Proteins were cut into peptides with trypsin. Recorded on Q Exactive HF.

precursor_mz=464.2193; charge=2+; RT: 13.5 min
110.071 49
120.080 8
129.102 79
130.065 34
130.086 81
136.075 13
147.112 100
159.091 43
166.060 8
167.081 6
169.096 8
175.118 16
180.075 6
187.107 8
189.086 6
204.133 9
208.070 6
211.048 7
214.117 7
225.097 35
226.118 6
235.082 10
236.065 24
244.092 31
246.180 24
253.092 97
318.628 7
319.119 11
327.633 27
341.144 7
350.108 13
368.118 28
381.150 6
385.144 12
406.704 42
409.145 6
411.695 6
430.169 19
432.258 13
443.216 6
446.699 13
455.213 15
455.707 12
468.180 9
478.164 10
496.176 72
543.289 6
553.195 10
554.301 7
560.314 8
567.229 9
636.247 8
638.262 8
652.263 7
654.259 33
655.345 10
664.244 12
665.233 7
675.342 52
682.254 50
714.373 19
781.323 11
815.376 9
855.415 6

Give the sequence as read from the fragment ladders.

The precursor at m/z 464.2193, charge 2+, has a neutral mass of 926.424 Da.

y series | from C-terminus | start H2O + H+ (19.018):
y1 147.112: +128.094 = K
y2 246.180: +99.068 = V
y3 432.258: +186.078 = W
y4 560.314: +128.056 = Q
y5 675.342: +115.028 = D
From: last y ion; to: whole peptide (MH+); difference: 252.09 = a gap, perhaps D + H

b series (read from the N-terminus; start 1.007, a proton):
b2 253.092: +252.085 = a gap, perhaps D + H
b3 368.118: +115.026 = D
b4 496.176: +128.058 = Q
b5 682.254: +186.078 = W
b6 781.323: +99.069 = V
Between the last b ion and the whole peptide (MH+ - H2O): 128.10 = K

Sequence with mass gaps: <252.085>DQWVK.

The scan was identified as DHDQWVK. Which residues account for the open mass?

- DH: calculated 252.086, observed 252.085
Peptide mass: 926.425 Da (calculated).

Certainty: 99%
Peak annotations: 147.112: y1, 246.180: y2, 432.258: y3, 560.314: y4, 675.342: y5, 406.704: y6++, 253.092: b2, 368.118: b3, 496.176: b4, 682.254: b5, 781.323: b6, 129.102: y1-H2O, 130.086: y1-NH3, 543.289: y4-NH3, 235.082: b2-H2O, 350.108: b3-H2O, 478.164: b4-H2O, 664.244: b5-H2O, 665.233: b5-NH3, 225.097: a2, 468.180: a4, 654.259: a5, 455.213: prec-H2O++, 455.707: prec-NH3++, 244.092: internal DQ, 381.150: internal HDQ, 430.169: internal DQW, 567.229: internal HDQW, 110.071: Imm-H, 159.091: Imm-W